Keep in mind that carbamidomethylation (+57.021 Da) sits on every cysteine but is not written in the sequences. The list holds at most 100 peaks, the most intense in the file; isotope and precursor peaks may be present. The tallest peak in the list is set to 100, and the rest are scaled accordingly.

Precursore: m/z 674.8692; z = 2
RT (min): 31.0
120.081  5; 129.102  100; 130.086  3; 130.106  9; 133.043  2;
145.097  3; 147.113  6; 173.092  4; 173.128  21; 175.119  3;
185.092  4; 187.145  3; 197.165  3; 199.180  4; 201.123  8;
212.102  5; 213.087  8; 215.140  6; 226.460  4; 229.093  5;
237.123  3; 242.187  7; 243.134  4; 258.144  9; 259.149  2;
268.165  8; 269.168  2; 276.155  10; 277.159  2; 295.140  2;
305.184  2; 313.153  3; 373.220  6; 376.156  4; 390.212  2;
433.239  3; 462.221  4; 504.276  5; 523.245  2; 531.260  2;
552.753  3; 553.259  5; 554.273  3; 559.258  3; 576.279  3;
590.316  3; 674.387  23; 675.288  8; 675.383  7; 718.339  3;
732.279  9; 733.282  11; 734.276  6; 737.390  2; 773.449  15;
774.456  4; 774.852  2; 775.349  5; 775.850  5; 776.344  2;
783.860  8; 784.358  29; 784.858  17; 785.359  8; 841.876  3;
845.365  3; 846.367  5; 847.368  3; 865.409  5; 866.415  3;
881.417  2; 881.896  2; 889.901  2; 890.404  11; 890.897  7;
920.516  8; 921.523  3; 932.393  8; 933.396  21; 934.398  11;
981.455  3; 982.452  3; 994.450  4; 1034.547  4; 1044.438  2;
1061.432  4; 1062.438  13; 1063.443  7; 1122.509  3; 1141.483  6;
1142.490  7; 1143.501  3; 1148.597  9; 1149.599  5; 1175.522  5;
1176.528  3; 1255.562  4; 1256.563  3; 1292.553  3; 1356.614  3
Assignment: TVNNFVGLAQGTK
Probability correct: 90%
Mods: none; Calculated mass: 1347.7147 Da; Share of listed intensity explained: 31%; Backbone bonds with an ion: 7 of 12; Neutral mass: 1347.724 Da
What each peak is: y1-H2O at 129.102 | a2 at 173.128 | y8 at 773.449 | y1-H2O 13C at 130.106 | y11 at 1148.597 | b2 at 201.123 | y9 at 920.516 | y1 at 147.113 | y11 13C at 1149.599 | y5 at 504.276 | imm F at 120.081 | y8 13C at 774.456 | b5 at 576.279 | y9 13C at 921.523 | y1-NH3 at 130.086 | y4 at 433.239 | y3 at 305.184

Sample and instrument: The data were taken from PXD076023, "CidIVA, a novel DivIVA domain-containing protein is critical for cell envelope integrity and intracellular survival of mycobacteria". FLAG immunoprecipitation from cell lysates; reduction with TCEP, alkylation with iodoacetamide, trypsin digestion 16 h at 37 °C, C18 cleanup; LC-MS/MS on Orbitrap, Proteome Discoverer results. Conditions of this sample: organism: Mycobacterium smegmatis; material: cell lysate immunoprecipitate; treatment: anti-FLAG pull-down; time: 12 h growth. The peptides come from proteins digested with trypsin. Acquisition details: instrument orbitrap, fragmentation HCD.